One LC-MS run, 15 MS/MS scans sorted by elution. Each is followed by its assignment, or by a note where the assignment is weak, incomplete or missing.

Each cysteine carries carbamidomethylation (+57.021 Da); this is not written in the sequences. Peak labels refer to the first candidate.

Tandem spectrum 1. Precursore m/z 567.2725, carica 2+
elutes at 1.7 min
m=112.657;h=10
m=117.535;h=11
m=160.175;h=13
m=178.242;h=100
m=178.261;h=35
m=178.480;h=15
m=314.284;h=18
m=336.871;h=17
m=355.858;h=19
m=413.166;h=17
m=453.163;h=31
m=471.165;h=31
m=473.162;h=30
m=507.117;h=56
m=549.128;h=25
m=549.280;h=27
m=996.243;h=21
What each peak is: no assignments
Ranking: unassigned

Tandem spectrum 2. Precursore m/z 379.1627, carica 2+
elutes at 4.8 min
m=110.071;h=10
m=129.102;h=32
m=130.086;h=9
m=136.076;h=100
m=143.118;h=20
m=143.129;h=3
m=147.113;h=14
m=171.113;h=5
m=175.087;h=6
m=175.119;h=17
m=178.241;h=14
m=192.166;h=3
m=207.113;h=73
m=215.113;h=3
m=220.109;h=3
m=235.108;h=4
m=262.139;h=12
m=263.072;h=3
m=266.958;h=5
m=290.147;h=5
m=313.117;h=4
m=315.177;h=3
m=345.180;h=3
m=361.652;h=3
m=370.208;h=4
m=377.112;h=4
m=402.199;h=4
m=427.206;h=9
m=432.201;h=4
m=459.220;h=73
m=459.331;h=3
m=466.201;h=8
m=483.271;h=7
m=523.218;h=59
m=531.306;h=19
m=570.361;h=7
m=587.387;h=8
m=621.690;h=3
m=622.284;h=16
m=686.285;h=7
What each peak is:
129.102 y1-H2O
130.086 y1-NH3
136.076 imm Y
147.113 y1
207.113 a2
235.108 b2
262.139 y2
263.072 M[+15.9949]D internal
377.112 GGM[+15.9949]D internal
402.199 y4-CH4SO
459.220 y5-CH4SO
466.201 y4
523.218 y5
622.284 y6-CH4SO
686.285 y6
Ranking: {"AYGGM[+15.9949]DK": 0.90}
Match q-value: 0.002 | Order not fixed by the main ion series: G4-M5

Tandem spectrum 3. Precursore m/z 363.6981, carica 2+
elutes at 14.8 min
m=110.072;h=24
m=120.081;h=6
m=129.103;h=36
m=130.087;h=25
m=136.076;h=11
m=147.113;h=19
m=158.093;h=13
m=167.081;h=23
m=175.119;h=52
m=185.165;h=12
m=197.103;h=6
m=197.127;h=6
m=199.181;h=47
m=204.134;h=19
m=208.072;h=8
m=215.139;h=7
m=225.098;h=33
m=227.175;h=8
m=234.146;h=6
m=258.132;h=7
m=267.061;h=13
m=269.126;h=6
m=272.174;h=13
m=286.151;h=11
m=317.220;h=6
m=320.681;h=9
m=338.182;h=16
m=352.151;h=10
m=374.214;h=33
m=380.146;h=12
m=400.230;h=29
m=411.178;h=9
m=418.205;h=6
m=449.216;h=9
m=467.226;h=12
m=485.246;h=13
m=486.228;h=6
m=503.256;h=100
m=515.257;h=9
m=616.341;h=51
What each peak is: no assignments
Ranking: no reliable match

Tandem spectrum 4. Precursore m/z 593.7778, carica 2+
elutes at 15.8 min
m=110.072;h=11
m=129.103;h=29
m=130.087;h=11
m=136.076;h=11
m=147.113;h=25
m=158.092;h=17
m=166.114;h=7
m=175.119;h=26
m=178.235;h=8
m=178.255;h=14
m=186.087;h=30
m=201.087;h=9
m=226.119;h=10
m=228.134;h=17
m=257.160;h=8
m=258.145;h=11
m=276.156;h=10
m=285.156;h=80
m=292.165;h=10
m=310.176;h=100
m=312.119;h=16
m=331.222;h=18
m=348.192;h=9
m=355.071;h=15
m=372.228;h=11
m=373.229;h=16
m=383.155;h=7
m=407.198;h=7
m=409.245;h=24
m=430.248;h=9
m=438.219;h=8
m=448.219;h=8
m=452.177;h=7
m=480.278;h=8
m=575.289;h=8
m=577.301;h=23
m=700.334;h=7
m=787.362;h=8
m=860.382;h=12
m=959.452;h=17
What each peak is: no assignments
Ranking: unknown

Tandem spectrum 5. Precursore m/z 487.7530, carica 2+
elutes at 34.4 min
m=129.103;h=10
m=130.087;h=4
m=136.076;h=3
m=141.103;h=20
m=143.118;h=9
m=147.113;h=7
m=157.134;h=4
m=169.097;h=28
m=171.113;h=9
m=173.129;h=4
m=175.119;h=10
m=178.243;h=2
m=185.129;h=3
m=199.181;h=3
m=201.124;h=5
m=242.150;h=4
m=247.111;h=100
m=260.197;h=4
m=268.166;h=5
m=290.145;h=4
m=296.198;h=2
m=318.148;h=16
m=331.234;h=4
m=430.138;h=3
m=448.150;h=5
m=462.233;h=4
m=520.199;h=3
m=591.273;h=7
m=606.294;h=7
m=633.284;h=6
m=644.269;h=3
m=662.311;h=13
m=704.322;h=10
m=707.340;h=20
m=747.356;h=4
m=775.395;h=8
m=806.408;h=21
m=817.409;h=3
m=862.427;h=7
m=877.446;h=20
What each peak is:
175.119 y1
290.145 y2
662.311 y5
775.395 y6
Ranking: {"QAIEDKDR": 0.60, "something else": 0.40}

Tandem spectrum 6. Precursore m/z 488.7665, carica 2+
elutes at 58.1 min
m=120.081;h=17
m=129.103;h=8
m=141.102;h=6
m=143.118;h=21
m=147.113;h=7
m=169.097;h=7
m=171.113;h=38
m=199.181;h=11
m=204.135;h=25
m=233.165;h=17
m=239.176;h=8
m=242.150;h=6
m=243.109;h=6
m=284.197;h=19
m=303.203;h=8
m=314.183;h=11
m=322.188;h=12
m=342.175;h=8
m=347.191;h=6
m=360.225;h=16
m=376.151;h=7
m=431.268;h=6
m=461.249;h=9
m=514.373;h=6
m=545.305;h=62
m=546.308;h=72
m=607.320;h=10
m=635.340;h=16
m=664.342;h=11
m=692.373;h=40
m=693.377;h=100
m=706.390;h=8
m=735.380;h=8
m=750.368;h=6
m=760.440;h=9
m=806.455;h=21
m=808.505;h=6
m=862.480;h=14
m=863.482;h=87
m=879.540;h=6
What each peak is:
120.081 imm F
143.118 a2
171.113 b2
242.150 b3
322.188 y2
607.320 y5
664.342 y6
735.380 y7
Ranking: {"GLAAGIGDFR": 0.75, "something else": 0.25}

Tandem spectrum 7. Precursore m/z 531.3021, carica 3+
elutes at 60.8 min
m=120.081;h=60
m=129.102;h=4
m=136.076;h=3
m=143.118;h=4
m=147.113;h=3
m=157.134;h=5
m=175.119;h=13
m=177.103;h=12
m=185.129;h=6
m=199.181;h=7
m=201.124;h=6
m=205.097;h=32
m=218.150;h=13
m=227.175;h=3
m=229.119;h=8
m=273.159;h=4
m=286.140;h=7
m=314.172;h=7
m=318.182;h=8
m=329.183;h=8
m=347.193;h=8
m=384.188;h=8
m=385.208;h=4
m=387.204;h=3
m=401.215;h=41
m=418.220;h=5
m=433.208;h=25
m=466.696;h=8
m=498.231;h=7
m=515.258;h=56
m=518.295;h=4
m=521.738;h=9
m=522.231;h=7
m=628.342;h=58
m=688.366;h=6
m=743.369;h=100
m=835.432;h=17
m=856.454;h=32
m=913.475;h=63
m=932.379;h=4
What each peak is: no assignments
Ranking: no peptide assigned

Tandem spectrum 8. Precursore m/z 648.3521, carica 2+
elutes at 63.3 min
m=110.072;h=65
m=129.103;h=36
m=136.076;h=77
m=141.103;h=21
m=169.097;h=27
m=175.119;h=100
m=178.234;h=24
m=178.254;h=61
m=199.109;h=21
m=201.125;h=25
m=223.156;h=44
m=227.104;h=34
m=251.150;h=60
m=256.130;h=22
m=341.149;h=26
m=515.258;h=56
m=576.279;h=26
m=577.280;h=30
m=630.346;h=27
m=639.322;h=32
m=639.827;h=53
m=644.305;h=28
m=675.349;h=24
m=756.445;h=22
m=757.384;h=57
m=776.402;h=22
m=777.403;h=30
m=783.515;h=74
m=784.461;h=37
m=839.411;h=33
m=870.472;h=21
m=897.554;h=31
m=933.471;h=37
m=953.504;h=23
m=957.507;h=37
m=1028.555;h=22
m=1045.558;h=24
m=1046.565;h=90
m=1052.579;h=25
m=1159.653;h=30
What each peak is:
175.119 y1
256.130 PAS internal
341.149 PAGD internal
515.258 y5
644.305 y6
757.384 y7
870.472 y8
957.507 y9
1028.555 y10
Ranking: {"GLPASILEPAGDR": 0.99}
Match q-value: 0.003 | Order not fixed by the main ion series: G1-P3, P9-D12

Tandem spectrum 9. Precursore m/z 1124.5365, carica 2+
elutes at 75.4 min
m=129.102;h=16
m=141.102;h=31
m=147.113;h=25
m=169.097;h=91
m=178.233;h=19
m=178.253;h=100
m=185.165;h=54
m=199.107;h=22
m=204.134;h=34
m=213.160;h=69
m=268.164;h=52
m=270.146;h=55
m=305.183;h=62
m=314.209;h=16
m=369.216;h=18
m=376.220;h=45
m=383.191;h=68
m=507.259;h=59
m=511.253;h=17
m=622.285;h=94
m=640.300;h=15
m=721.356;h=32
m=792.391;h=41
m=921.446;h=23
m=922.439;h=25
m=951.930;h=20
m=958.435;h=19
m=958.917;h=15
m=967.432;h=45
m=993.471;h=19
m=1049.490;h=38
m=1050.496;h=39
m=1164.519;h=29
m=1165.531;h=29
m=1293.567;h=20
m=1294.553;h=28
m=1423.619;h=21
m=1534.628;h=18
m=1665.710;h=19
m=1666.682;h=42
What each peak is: no assignments
Ranking: no peptide assigned
Several fragments fit a peptide of similar m/z: LVTPAVDQEEDGAEAVDMATGK [z=2] - y1 147.113, y2 204.134, b2 213.160, y3 305.183, b3 314.209, y4 376.220, y5 507.259, y6 622.285, y7 721.356, y8 792.391, y11 1049.490, y12 1164.519, y13 1293.567

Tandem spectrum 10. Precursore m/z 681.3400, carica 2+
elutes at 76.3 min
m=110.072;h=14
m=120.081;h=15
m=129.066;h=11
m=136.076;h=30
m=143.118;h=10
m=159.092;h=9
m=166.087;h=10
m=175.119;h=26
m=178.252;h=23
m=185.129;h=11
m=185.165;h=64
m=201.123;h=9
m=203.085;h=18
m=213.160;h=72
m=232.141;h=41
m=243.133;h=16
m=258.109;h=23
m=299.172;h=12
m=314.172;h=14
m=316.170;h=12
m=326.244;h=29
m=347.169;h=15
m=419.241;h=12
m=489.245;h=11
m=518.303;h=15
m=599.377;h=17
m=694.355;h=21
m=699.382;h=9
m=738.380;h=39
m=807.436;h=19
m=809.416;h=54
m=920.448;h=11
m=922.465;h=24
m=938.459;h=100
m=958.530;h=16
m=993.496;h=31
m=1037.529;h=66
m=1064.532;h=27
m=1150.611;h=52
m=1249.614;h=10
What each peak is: no assignments
Ranking: not identified
Several fragments fit a peptide of similar m/z: VLLVEAGYTLER [z=2] - y1 175.119, b2 213.160, b3 326.244, y6 738.380, y7 809.416, y8 938.459, y9 1037.529, y10 1150.611

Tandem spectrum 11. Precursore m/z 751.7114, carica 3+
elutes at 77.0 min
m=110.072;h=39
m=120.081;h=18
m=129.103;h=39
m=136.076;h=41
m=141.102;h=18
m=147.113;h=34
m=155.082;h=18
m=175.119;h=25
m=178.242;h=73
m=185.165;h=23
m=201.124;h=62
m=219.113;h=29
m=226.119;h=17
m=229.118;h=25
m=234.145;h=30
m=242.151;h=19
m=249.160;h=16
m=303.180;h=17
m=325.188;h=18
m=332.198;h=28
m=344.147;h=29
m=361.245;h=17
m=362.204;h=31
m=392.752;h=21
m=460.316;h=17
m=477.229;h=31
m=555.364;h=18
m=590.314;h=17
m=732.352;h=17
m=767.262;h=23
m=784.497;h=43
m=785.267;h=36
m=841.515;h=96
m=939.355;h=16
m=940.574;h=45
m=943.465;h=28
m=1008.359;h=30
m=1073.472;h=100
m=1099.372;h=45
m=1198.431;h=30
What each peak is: no assignments
Ranking: unidentified
Several fragments fit a peptide of similar m/z: DSGDHEGSPGCVLVGPAGVVTLK [z=3] - y1 147.113, y3 361.245, y4 460.316, y8 784.497, b8 785.267, y9 841.515, b11 1099.372

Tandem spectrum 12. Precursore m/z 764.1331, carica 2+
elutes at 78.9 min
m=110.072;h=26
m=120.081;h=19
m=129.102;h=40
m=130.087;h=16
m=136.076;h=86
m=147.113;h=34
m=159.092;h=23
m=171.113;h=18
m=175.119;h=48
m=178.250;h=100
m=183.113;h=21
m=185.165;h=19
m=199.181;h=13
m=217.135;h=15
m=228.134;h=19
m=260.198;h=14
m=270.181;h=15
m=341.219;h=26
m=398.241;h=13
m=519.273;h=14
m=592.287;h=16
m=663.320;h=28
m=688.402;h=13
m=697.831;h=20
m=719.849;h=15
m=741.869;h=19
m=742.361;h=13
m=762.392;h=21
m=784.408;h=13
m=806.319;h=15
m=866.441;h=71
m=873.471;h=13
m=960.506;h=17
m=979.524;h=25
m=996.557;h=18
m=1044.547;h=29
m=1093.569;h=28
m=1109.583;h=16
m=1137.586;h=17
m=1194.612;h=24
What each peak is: no assignments
Ranking: no confident match

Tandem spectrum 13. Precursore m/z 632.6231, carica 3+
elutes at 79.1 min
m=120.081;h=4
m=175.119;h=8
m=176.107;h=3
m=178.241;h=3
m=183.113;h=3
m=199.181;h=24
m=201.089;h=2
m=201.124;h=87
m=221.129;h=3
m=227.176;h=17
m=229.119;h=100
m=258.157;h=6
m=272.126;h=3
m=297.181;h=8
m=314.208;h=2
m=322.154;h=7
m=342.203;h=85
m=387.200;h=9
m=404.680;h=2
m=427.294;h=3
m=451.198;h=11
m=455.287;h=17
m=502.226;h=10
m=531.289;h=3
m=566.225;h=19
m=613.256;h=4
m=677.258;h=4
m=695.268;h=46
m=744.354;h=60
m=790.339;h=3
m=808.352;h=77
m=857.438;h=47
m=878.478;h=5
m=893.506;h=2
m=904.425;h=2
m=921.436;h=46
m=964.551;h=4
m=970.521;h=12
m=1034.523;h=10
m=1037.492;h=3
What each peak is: no assignments
Ranking: unassigned
Several fragments fit a peptide of similar m/z: DLLLLEDEM[+15.9949]R [z=2] - y1 175.119, b2 229.119, y2 322.154, b3 342.203, y3 451.198, b4 455.287, y4 566.225, y5 695.268, y6 808.352, y7 921.436, y8 1034.523

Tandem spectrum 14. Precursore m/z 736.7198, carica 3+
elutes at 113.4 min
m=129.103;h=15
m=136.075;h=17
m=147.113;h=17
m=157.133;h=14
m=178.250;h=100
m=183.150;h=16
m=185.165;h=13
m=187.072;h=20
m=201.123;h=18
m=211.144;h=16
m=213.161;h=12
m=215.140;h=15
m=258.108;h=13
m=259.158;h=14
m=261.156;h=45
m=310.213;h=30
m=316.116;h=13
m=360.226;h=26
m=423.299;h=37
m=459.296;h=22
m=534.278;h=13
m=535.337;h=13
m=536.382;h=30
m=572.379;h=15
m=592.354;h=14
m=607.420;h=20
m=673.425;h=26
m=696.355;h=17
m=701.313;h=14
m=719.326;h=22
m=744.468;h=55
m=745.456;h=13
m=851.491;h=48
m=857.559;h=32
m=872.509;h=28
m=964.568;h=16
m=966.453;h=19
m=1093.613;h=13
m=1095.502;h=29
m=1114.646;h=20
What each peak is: no assignments
Ranking: no peptide assigned

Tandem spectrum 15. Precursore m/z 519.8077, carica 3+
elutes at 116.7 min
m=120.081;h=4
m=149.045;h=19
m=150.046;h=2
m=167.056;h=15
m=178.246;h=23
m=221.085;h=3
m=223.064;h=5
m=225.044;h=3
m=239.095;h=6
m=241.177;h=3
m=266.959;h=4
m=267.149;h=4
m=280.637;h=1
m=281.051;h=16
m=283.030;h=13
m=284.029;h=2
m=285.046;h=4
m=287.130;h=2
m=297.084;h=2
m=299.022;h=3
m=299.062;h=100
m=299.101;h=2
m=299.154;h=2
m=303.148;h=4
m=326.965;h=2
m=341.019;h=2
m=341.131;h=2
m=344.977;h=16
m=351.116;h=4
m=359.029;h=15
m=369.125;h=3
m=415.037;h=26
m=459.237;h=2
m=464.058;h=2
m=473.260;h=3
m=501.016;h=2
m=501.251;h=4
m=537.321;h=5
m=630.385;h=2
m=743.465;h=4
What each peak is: no assignments
Ranking: unidentified

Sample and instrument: The sample derives from Moorella thermoacetica ATCC 39073. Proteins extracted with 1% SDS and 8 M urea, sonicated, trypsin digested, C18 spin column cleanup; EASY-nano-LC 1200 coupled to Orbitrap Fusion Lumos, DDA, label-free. Conditions of this sample: strain: ATCC 39073. Digested with trypsin. Fragmentation by HCD; spectra measured on Orbitrap Fusion Lumos.